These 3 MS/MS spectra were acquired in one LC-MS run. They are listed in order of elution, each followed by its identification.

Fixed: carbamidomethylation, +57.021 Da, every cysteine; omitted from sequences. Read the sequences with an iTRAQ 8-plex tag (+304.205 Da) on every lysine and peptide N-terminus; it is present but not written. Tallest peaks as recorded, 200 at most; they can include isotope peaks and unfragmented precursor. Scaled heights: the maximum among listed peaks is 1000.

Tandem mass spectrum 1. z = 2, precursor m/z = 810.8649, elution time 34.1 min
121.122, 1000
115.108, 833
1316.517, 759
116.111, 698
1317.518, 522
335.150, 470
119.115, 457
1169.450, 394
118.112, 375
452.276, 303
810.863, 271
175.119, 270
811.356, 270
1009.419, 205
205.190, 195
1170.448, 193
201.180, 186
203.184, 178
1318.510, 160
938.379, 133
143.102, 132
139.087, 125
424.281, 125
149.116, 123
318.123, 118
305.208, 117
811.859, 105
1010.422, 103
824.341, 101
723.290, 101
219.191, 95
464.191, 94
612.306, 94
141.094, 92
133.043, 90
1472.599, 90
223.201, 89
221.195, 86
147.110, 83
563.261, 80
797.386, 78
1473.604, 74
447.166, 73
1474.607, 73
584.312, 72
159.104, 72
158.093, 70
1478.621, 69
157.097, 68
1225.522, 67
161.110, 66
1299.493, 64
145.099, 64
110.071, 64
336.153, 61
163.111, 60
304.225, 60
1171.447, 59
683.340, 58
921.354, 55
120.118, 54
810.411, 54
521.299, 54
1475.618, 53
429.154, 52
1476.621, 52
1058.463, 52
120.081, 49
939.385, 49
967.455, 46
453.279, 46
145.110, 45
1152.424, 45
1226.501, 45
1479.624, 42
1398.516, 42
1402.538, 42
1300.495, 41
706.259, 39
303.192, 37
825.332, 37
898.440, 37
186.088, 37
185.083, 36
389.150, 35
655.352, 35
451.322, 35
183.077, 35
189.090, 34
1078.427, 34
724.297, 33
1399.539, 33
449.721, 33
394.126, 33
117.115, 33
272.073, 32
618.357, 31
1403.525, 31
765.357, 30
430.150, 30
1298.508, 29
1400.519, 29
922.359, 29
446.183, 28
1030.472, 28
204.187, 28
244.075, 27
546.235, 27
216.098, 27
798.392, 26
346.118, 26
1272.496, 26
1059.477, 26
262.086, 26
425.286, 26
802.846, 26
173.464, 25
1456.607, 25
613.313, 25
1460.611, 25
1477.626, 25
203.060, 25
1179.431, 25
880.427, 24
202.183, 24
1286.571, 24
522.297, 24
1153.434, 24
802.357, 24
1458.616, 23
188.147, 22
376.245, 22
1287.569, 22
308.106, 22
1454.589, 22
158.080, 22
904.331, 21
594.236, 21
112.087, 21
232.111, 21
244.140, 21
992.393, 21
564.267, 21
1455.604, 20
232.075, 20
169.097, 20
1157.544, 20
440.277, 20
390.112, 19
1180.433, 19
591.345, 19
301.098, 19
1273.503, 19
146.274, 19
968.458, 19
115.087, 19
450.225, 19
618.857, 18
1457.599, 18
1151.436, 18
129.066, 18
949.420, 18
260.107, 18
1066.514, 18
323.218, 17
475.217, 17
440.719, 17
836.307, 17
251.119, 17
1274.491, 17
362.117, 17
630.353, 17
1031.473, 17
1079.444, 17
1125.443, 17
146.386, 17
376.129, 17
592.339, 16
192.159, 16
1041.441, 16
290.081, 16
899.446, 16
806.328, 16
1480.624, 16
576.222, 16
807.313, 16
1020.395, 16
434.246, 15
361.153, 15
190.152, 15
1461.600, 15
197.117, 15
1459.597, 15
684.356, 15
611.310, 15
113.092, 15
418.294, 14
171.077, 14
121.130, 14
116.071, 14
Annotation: y1 +R 175.119 | y2 +C 335.150 | y3 +E 464.191 | y4 +V 563.261 | y5 +C 723.290 | y6 +T 824.341 | y7 +N 938.379 | y8 +A 1009.419 | y9 +C 1169.450 | b1 +F 452.276 | b2 +C 612.306 | b3 +A 683.340 | b4 +N 797.386 | b5 +T 898.440 | b6 +C 1058.463 | b7 +V 1157.544 | b8 +E 1286.571 | y1-NH3 158.093 | y2-NH3 318.123 | y3-H2O 446.183 | y3-NH3 447.166 | y4-NH3 546.235 | y5-NH3 706.259 | y6-H2O 806.328 | y6-NH3 807.313 | y7-NH3 921.354 | y8-NH3 992.393 | y9-H2O 1151.436 | y9-NH3 1152.424 | y9-H2O^2 576.222 | b5-H2O 880.427 | b6-NH3 1041.441 | a1 424.281 | a2 584.312 | a3 655.352 | a6 1030.472 | parent-NH3^2 802.357 | parent^2 810.863 | int(AN) 186.088 | int(NT) 216.098 | int(CA) 232.075 | int(CV-CO) 232.111 | int(TC-H2O) 244.075 | int(CV) 260.107 | int(TC) 262.086 | int(EC) 290.081 | int(CAN) 346.118 | int(TCV) 361.153 | int(NTC) 376.129 | int(CVE) 389.150 | imm R-NH3 112.087 | imm C(cam) 133.043 | tag reporter 115.108 | tag reporter 116.111 | tag reporter 117.115 | tag reporter 118.112 | tag reporter 119.115 | tag reporter 120.118 | tag reporter 121.122 | y2 13C 336.153 | a1 13C 425.286 | b1 13C 453.279 | y4 13C 564.267 | b2 13C 613.313 | y5 13C 724.297 | b4 13C 798.392 | b5 13C 899.446 | y7-NH3 13C 922.359 | y7 13C 939.385 | y8 13C 1010.422 | a6 13C 1031.473 | y9-NH3 13C 1153.434 | y9 13C 1170.448 | y9 13C2 1171.447 | b8 13C 1287.569
Top candidate: FCANTCVECR
Confidence in the match: almost certain

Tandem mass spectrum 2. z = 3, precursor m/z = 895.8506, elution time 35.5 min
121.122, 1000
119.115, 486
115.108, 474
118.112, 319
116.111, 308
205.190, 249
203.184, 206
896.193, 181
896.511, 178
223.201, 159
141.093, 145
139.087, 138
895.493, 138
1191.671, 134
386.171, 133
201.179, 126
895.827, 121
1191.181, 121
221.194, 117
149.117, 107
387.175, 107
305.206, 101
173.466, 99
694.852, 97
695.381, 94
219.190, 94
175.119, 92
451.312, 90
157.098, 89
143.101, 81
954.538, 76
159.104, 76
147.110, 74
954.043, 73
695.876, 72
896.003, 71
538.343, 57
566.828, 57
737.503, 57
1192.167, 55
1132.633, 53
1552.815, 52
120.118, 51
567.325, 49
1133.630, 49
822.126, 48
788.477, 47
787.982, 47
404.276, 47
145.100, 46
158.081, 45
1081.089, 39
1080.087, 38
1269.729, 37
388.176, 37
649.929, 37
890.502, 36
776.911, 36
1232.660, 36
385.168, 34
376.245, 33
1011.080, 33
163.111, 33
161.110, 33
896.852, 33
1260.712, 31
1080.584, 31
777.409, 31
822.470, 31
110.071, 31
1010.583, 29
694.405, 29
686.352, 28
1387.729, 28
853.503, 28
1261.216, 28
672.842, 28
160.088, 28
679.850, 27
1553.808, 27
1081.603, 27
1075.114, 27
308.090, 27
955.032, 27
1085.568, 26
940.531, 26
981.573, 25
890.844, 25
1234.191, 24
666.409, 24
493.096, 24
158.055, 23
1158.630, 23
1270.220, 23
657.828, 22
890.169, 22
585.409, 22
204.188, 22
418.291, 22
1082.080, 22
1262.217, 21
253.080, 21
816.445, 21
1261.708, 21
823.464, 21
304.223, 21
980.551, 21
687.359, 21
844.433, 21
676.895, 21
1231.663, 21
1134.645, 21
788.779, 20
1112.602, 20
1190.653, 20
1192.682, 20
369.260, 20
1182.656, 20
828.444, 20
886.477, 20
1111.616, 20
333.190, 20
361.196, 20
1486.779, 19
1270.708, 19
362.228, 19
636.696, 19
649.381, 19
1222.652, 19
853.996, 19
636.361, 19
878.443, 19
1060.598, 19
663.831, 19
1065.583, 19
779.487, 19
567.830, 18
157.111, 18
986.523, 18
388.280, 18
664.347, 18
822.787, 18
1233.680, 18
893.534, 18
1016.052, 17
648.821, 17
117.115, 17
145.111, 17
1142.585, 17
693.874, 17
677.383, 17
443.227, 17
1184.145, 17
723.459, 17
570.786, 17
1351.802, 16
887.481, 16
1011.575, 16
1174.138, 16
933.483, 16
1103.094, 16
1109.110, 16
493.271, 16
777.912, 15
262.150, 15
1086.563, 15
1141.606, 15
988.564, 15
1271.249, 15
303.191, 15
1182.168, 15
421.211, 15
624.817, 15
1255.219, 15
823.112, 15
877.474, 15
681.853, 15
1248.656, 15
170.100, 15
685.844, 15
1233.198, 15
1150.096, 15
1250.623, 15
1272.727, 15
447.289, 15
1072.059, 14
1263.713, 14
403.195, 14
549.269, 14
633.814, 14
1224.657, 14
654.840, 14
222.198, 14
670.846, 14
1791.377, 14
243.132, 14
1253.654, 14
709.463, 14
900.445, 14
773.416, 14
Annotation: y1 +K 451.312 | y2 +S 538.343 | y3 +Q 666.409 | y4 +L 779.487 | y5 +N 893.534 | y6 +S 980.551 | y7 +M 1111.616 | y9 +FE 1387.729 | b1 +K 737.503 | b1^2 369.260 | b2^2 +K 585.409 | b3^2 +E 649.929 | b4^2 +F 723.459 | b5^2 +E 787.982 | b6^2 +M 853.503 | b8^2 +SN 954.043 | b9^2 +L 1010.583 | y3-NH3 649.381 | y8-H2O 1222.652 | y9-NH3^2 685.844 | b11-H2O^2 1109.110 | parent-NH3^3 890.169 | tag reporter 115.108 | tag reporter 116.111 | tag reporter 117.115 | tag reporter 118.112 | tag reporter 119.115 | tag reporter 120.118 | tag reporter 121.122 | b5^2 13C 788.477 | parent-NH3^3 13C 890.502 | b8^2 13C 954.538 | b8^2 13C2 955.032 | b9^2 13C 1011.080 | b9^2 13C2 1011.575
Top candidate: KKEFEMSNLQSK
Confidence in the match: highly likely

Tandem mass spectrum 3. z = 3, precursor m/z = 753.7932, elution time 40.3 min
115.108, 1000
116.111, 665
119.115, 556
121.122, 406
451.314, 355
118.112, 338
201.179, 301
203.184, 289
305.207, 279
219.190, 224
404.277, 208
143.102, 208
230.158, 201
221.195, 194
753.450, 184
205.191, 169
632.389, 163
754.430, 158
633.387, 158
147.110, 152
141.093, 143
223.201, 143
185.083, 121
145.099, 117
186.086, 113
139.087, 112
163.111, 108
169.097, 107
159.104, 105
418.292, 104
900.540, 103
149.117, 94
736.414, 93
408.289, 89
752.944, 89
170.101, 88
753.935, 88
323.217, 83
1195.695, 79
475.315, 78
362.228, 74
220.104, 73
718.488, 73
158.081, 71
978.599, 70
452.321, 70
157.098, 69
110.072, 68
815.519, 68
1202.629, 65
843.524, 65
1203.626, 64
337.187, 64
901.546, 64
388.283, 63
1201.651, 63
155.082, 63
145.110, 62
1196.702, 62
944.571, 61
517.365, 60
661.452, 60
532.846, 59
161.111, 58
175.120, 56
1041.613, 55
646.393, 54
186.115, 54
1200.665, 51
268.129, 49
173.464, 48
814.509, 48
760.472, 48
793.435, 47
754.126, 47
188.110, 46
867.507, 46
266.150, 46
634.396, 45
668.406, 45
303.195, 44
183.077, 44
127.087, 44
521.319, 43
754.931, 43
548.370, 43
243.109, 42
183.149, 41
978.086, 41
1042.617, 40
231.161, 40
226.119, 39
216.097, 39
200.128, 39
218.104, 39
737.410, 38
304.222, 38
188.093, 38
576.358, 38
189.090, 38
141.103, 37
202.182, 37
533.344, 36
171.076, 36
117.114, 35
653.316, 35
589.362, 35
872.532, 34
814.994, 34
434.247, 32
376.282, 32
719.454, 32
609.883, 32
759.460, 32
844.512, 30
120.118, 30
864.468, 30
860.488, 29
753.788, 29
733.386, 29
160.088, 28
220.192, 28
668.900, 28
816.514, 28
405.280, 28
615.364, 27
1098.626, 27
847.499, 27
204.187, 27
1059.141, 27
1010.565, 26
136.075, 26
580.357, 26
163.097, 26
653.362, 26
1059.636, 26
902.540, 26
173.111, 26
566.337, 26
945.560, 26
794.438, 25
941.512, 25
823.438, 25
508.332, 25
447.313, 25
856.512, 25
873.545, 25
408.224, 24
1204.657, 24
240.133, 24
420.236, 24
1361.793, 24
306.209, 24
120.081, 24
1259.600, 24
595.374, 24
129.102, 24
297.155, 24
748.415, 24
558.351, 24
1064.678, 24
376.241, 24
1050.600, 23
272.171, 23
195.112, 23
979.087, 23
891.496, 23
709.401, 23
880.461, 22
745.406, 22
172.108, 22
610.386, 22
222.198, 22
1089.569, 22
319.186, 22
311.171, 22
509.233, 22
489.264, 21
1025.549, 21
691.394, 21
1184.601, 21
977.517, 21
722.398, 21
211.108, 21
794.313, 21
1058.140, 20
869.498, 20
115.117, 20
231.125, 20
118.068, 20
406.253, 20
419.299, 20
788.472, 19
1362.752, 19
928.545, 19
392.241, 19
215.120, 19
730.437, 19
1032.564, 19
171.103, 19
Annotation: y1 +K 451.314 | y3 +PL 661.452 | y4 +G 718.488 | y5 +E 847.499 | y6 +P 944.571 | y7 +P 1041.613 | y7^2 521.319 | y8 +G 1098.626 | y9 +P 1195.695 | y10^2 +K 814.509 | y12^2 +LD 928.545 | b1 +V 404.277 | b2 +L 517.365 | b3 +D 632.389 | b4 +K 1064.678 | b4^2 532.846 | b6^2 +PG 609.883 | a1 376.282 | tag reporter 115.108 | tag reporter 115.117 | tag reporter 116.111 | tag reporter 117.114 | tag reporter 118.112 | tag reporter 119.115 | tag reporter 120.118 | tag reporter 121.122 | b1 13C 405.280 | y1 13C 452.321 | b4^2 13C 533.344 | b6^2 13C 610.386 | y7 13C 1042.617 | y9 13C 1196.702
Top candidate: VLDKPGPPEGPLK
Confidence in the match: almost certain

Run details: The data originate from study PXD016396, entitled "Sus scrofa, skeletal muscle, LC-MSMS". The specimen is from Sus scrofa domesticus. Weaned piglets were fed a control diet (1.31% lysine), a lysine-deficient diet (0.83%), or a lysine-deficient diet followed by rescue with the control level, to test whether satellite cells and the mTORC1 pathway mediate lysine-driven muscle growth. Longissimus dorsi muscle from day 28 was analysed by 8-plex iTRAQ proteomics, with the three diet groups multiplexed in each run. Muscle lysed in SDS/urea buffer with PMSF, reduced with TCEP, alkylated with iodoacetamide, trypsin digested, iTRAQ 8-plex labelled, pooled and fractionated; nano-LC-MS/MS on an Orbitrap instrument. The proteins were cleaved with trypsin. MS/MS on Orbitrap Fusion, fragmentation by HCD.